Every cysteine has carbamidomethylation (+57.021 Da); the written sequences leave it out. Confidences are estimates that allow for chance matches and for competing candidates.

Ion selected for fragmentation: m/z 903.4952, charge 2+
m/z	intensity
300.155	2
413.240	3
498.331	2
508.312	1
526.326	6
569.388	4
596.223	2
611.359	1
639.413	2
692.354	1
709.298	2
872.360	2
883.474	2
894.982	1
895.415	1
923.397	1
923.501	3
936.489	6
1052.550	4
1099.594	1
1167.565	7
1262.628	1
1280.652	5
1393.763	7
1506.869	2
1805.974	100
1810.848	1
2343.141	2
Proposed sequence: ADILLLDEPTNHLDVK
How sure: 90%
Mods: none | Molecular formula: C80H132N20O27 | Calculated monoisotopic mass: 1804.9571 Da | Mass error: +10.4 ppm | Explained intensity: 81% | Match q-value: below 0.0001 | Precursor neutral mass: 1804.976 Da | Stretches of unproven order: A1-I3, P9-N11, H12-K16
Labelled peaks: 1805.974 p | 1167.565 y(10) | 526.326 b(5) | 1280.652 y(11) | 1052.550 y(9) | 413.240 b(4) | 923.501 y(8) | 300.155 b(3) | 883.474 b(8) | 498.331 a(5) | 639.413 b(6) | 894.982 p-NH3++ | 611.359 y(5) | 1262.628 y(11)-H2O | 508.312 b(5)-H2O

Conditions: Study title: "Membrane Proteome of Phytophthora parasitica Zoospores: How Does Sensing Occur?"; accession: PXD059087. Source organism: Phytophthora nicotianae. Conditions of this sample: material: zoospore flagella membrane fraction; time: zoospore stage; medium: V8 liquid medium, then 2% water agar for 7 days, zoospores released in water; extract: membrane-enriched (Mem-PER), SDS-PAGE gel band in-gel tryptic digest. Proteolysis: trypsin. Spectra were acquired on timsTOF Pro.